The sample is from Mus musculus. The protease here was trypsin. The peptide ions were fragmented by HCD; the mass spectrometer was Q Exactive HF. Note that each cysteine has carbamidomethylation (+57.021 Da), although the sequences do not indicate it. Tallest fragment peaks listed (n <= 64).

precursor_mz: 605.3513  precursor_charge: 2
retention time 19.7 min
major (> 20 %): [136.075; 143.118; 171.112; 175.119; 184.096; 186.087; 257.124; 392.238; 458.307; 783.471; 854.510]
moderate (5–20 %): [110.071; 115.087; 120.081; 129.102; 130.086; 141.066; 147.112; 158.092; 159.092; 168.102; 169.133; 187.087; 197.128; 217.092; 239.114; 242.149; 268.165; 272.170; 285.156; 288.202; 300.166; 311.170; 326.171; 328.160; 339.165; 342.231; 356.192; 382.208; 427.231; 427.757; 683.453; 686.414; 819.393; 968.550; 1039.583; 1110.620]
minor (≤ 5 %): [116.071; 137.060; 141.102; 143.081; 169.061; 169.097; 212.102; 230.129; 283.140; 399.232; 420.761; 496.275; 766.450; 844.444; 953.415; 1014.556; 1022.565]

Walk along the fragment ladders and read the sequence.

Converting the precursor at m/z 605.3513 (2+) to neutral mass gives 1208.688 Da.

The y series is read from the C-terminus and starts from water plus a proton (19.018):
y1 175.119: +156.101 = R
y2 288.202: +113.083 = L/I
y4 458.307: +170.105 = a gap consistent with A + V, or G + L/I
y(n) 686.414: +228.107 = a gap consistent with D + L/I, or E + V, or M + P
y(n) 783.471: +97.057 = P
y(n) 854.510: +71.039 = A
y(n) 968.550: +114.040 = N
y(n) 1039.583: +71.033 = A
y(n) 1110.620: +71.037 = A
From the final y ion to the whole peptide (MH+): 99.08 = V

From the N-terminus, the b series, with one proton (1.007) as its origin:
b2 171.112: +170.105 = a gap consistent with A + V, or G + L/I
b3 242.149: +71.037 = A
b4 356.192: +114.043 = N
b5 427.231: +71.039 = A

So far the sequence reads VAANAP[228.107 Da][170.105 Da]LR, with masses in place of the unread parts. I and L are not distinguished.

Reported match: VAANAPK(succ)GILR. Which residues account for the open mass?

K(succ) weighs 228.111, for the gap of 228.107.
GI weighs 170.106, for the gap of 170.105.
Whole peptide: calculated 1208.688 Da, measured 1208.688.

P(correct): 99%
Identified fragments:
* 175.119 = y1
* 288.202 = y2
* 458.307 = y4
* 686.414 = y5
* 783.471 = y6
* 392.238 = y6++
* 854.510 = y7
* 427.757 = y7++
* 968.550 = y8
* 1039.583 = y9
* 1110.620 = y10
* 171.112 = b2
* 242.149 = b3
* 356.192 = b4
* 427.231 = b5
* 158.092 = y1-NH3
* 766.450 = y6-NH3
* 1022.565 = y9-NH3
* 339.165 = b4-NH3
* 143.118 = a2
* 399.232 = a5
* 115.087 = internal AA-CO
* 141.102 = internal AP-CO
* 143.081 = internal AA
* 169.097 = internal AP
* 186.087 = internal AN
* 257.124 = internal AAN
* 283.140 = internal NAP
* 326.171 = internal PK(succ)
* 328.160 = internal AANA
* 496.275 = internal PK(succ)GI